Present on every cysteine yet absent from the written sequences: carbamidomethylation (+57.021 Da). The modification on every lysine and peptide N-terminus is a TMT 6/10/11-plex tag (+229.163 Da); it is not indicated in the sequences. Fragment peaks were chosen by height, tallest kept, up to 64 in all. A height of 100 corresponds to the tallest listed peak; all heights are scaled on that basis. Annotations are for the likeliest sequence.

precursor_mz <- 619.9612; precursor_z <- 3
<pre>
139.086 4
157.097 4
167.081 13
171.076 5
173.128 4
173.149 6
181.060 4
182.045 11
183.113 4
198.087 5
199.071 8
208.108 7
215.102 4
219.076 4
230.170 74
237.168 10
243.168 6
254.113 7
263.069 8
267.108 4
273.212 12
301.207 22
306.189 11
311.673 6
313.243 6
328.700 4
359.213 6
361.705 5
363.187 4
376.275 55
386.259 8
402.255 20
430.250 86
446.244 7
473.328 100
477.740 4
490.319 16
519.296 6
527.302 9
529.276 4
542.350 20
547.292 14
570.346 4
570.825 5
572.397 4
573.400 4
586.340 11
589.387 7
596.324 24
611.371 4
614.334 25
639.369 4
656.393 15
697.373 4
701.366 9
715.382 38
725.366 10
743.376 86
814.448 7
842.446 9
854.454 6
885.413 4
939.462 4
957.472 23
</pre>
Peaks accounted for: y1 +K = 376.28, y2 +P = 473.33, y2^2 = 237.17, b1 +A = 301.21, b2 +E = 430.25, b3 +P = 527.30, b4 +S = 614.33, b5 +E = 743.38, b6 +V = 842.45, b7 +D = 957.47, y3-H3PO4 = 542.35, y4-H3PO4 = 656.39, y4-H3PO4^2 = 328.70, b4-H2O = 596.32, b5-H2O = 725.37, b7-H2O = 939.46, a1 = 273.21, a2 = 402.26, a4 = 586.34, a5 = 715.38, a6 = 814.45, int VD = 215.10, int DM(ox) = 263.07, cleaved tag = 230.17
Peptide call: AEPSEVDM(ox)NS(ph)PK
Match confidence: firm
Next best: nothing close
Mods: oxidation on M8 and phosphorylation on S10
Elemental formula: C69[13C]8H127N16[15N]2O30PS
Calculated monoisotopic mass: 1856.8633 Da
Protein match: Nucleolar RNA helicase 2 (DDX21, Q9NR30)
Precursor neutral mass: 1856.862 Da

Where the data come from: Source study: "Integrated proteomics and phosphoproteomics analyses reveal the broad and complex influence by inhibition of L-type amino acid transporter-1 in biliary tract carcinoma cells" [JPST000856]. Species of origin: Homo sapiens. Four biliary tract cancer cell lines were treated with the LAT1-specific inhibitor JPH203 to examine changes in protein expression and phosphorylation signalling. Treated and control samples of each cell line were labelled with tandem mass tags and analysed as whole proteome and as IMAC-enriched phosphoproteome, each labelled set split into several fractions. Recorded for this sample: strain: HuCCT1; material: biliary tract cancer cells; extract: IMAC phosphopeptide enrichment. Digestion was done with trypsin. What were the spectra measured on? Q Exactive.